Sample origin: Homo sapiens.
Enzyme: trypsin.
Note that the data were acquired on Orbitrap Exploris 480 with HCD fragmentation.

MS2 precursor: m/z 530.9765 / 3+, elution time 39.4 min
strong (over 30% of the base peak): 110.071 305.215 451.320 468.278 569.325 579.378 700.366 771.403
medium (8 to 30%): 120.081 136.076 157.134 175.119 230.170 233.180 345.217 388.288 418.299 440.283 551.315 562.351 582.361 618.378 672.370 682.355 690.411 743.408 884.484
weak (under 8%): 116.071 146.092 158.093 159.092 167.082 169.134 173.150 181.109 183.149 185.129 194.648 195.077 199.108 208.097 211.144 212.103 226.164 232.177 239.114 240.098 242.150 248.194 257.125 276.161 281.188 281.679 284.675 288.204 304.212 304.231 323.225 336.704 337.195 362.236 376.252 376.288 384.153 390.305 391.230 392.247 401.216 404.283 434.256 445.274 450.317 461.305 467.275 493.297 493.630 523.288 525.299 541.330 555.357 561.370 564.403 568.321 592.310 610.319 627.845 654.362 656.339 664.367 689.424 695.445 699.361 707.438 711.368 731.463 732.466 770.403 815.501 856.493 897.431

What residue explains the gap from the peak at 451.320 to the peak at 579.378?
The gap comes to 128.058. The residue that fits is glutamine (Q), residue mass 128.059.

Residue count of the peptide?
The peptide is 8 residues long.

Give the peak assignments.
y1	451.320
y1^2	226.164
y2	579.378
y3	707.438
b1	468.278
b2	569.325
b3	700.366
b4	771.403
b5	884.484
y2-18	561.370
y2-17	562.351
y2-17^2	281.679
y3-18	689.424
y3-17	690.411
b2-18	551.315
b3-18	682.355
a1	440.283
a2	541.330
a3	672.370
a4	743.408
a5	856.493
parent-17^3	525.299
AL-28 internal	157.134
AL internal	185.129
LQ internal	242.150
QQ internal	257.125
Imm-Y	136.076
cleaved tag	305.215

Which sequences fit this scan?
[+304.2071]-YTMALQQK[+304.2071], secure